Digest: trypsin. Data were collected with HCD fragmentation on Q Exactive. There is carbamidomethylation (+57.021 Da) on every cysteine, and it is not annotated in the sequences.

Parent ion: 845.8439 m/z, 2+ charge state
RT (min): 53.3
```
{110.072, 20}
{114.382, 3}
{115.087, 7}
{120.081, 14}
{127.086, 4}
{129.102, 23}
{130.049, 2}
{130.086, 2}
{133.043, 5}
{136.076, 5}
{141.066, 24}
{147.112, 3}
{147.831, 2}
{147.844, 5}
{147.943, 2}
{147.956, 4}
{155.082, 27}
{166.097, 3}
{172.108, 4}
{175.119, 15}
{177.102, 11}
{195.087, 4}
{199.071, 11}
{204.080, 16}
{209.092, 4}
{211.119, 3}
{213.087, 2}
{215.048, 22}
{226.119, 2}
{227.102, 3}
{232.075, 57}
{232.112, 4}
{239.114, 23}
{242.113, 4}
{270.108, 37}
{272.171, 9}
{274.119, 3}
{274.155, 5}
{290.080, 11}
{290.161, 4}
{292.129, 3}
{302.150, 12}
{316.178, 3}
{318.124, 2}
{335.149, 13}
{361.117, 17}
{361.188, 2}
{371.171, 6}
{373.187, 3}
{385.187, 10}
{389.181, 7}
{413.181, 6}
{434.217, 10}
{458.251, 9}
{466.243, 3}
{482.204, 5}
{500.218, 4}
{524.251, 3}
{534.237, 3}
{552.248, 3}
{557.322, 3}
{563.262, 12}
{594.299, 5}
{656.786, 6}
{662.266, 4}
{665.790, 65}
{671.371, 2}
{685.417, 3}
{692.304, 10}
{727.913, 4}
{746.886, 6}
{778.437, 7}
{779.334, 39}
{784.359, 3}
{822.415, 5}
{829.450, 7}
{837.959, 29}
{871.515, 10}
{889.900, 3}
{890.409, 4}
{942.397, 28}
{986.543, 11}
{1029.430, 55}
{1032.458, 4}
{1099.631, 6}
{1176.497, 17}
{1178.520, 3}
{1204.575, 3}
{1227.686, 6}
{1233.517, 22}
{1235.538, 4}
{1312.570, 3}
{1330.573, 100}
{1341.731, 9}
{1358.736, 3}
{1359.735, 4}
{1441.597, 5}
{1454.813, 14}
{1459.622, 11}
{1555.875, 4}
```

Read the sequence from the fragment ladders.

Precursor m/z 845.8439, charge 2+, neutral mass 1689.673 Da.

y ladder, read from the C-terminal end, beginning with water plus a proton (19.018):
y1 175.119: +156.101 = R
y2 335.149: +160.030 = C(+57.02)
y3 434.217: +99.068 = V
y4 563.262: +129.045 = E
y5 692.304: +129.042 = E
y6 779.334: +87.030 = S
y7 942.397: +163.063 = Y
y8 1029.430: +87.033 = S
y9 1176.497: +147.067 = F
y10 1233.517: +57.020 = G
y11 1330.573: +97.056 = P
y12 1459.622: +129.049 = E
Beyond the last y ion, up to the whole peptide (MH+): 231.06 = a gap that fits A + C(+57.02) (order open)

b series, N-terminal residue first, counted from a proton (1.007):
b2 232.075: +231.068 = a gap that fits A + C(+57.02) (order open)
b3 361.117: +129.042 = E
b ion 662.266: +301.149 = unidentified residues

Putting the steps together: [231.068 Da]EPGFSYSEEVCR. This is not a full sequence.

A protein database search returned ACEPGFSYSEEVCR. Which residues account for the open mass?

The gap of 231.068 is AC[Carbamidomethyl], calculated 231.068.
The whole peptide comes to 1689.676 Da, against 1689.673 measured.

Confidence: confident
Matched peaks: 175.119 is y1, 335.149 is y2, 434.217 is y3, 563.262 is y4, 692.304 is y5, 779.334 is y6, 942.397 is y7, 1029.430 is y8, 1176.497 is y9, 1233.517 is y10, 1330.573 is y11, 665.790 is y11++, 1459.622 is y12, 232.075 is b2, 361.117 is b3, 662.266 is b6, 318.124 is y2-NH3, 1312.570 is y11-H2O, 656.786 is y11-H2O++, 1441.597 is y12-H2O, 204.080 is a2, 127.086 is internal PG-CO, 155.082 is internal PG, 209.092 is internal EP-H2O, 227.102 is internal EP, 274.119 is internal GFS-H2O, 290.080 is internal CE, 292.129 is internal GFS, 302.150 is internal PGF, 389.181 is internal PGFS, 552.248 is internal PGFSY, 120.081 is imm F, 133.043 is imm C(cam), 136.076 is imm Y